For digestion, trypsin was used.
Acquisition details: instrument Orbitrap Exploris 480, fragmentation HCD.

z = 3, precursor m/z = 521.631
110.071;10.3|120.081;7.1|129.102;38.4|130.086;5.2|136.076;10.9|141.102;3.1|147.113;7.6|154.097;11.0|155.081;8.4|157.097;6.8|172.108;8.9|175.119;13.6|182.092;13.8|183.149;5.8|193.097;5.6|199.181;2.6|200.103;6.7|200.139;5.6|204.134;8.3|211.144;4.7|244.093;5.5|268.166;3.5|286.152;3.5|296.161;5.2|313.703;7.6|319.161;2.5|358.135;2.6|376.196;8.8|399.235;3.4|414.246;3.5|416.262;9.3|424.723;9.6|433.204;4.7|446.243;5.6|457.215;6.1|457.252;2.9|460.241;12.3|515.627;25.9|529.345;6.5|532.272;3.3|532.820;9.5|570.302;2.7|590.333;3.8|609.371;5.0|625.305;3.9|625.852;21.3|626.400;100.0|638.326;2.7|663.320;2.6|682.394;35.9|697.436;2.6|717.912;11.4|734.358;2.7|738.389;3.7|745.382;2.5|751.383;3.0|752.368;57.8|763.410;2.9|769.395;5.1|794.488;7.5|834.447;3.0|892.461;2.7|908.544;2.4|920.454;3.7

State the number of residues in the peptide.
14 residues.

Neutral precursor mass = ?
1561.871 Da, from (m/z − 1.00728) × 3.

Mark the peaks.
y1: 175.119
y3: 416.262
y4: 529.345
y5: 626.400
y5^2+: 313.703
y6: 697.436
y7: 794.488
y9^2+: 532.820
y10^2+: 590.333
y11^2+: 625.852
y12^2+: 682.394
y13^2+: 717.912
b2: 200.103
b7: 769.395
y2-NH3: 286.152
y3-NH3: 399.235
y5-NH3: 609.371
b2-H2O: 182.092
b3-NH3: 296.161
b6-NH3: 638.326
b7-H2O: 751.383
b7-NH3: 752.368
b7-H2O^2+: 376.196
b8-H2O^2+: 424.723
b9-NH3: 920.454
b9-H2O^2+: 460.241
a2: 172.108
parent-H2O^3+: 515.627
internal-PI-CO: 183.149
internal-PI: 211.144
internal-ADRN: 457.215

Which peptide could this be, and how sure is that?
  QAIADRNPAPILQR (confidence 0.99)

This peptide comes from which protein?
Carbon monoxide dehydrogenase (GQ588_00915, A0A857DEU4), residues 20 to 33.

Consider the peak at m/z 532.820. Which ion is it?
The peak at m/z 532.820 belongs to y9^2+, i.e. the last 9 residues (RNPAPILQR), charge 2+.

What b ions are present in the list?
b2 and b7.